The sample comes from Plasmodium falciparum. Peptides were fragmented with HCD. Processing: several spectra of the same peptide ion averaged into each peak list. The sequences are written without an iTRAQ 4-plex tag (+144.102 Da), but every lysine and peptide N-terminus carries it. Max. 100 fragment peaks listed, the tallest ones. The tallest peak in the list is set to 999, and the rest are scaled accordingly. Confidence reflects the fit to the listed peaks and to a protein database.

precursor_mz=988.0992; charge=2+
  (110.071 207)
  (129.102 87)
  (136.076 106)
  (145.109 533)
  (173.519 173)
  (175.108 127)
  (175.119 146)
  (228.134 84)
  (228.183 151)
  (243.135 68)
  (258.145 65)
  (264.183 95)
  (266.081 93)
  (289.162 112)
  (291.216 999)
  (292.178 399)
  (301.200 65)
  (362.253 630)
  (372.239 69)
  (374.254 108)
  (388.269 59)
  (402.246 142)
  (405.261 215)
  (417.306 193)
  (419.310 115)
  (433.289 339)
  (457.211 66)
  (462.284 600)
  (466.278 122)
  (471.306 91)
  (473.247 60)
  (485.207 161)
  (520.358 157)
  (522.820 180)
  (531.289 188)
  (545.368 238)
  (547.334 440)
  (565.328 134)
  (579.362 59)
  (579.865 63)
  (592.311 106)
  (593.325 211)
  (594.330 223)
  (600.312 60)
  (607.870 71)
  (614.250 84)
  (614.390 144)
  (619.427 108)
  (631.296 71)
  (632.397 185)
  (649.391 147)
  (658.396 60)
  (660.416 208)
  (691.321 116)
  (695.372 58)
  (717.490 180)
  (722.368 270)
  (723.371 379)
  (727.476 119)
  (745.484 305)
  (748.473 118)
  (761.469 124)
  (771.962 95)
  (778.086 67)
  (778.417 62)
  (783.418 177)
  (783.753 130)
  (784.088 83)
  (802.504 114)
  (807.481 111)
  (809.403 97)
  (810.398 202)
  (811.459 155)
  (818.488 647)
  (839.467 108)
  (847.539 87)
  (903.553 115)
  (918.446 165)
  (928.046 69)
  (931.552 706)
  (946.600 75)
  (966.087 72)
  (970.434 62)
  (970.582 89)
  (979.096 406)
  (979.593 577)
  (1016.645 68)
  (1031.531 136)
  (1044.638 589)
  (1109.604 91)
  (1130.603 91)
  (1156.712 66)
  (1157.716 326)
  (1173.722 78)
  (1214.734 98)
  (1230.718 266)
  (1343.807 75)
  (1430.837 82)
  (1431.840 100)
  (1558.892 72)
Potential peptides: {"KQSLGELIGTLNAAK": "very high, 99%"}
Elemental formula: C79[13C]9H155N22[15N]3O25
Calculated monoisotopic mass: 1974.1839 Da
Intensity explained: 55%
Identified fragments:
145.109  intact tag
228.134  int LN
243.135  int EL
258.145  int SLG
291.216  y1
362.253  y2
417.306  b1
433.289  y3
522.820  b7^2+
545.368  b2
547.334  y4
579.362  b8^2+
579.865  b8^2+ isotope
607.870  b9^2+
614.390  b3-H2O
632.397  b3
649.391  b10-H2O^2+
658.396  b10^2+
660.416  y5
717.490  a4
727.476  b4-H2O
745.484  b4
761.469  y6
771.962  b12^2+
802.504  b5
807.481  b13^2+
818.488  y7
903.553  a6
931.552  b6
979.096  parent-H2O^2+
979.593  parent-NH3^2+
1016.645  a7
1044.638  b7
1157.716  b8
1214.734  b9
1230.718  y11
1343.807  y12
1430.837  y13
1431.840  y13 isotope
1558.892  y14